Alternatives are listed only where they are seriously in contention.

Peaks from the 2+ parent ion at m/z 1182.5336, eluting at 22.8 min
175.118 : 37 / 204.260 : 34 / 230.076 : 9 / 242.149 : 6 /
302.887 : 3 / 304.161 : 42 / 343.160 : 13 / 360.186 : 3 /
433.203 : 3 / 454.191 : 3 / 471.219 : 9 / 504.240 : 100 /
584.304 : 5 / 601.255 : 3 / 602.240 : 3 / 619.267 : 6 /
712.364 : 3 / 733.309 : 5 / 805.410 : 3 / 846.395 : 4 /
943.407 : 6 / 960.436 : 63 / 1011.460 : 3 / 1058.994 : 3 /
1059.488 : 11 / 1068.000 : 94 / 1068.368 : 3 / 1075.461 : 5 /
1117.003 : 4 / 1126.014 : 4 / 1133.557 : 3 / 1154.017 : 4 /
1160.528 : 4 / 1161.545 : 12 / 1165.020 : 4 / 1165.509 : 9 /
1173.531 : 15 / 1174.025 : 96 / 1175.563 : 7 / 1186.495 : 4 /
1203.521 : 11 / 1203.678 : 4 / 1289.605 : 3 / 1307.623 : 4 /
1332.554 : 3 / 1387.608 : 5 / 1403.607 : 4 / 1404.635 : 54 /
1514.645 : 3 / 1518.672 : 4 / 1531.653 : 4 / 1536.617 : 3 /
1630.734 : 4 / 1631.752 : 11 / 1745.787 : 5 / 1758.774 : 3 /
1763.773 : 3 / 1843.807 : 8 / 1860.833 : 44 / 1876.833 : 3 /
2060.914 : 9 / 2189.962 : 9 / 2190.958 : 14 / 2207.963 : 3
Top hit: no reliable match

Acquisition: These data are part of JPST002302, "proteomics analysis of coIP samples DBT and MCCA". Sampled organism(s): Mus musculus. Sample conditions: genotype: wild type; treatment: anti-MCCA antibody pull-down. The digestion used trypsin. Acquisition: HCD on Q Exactive.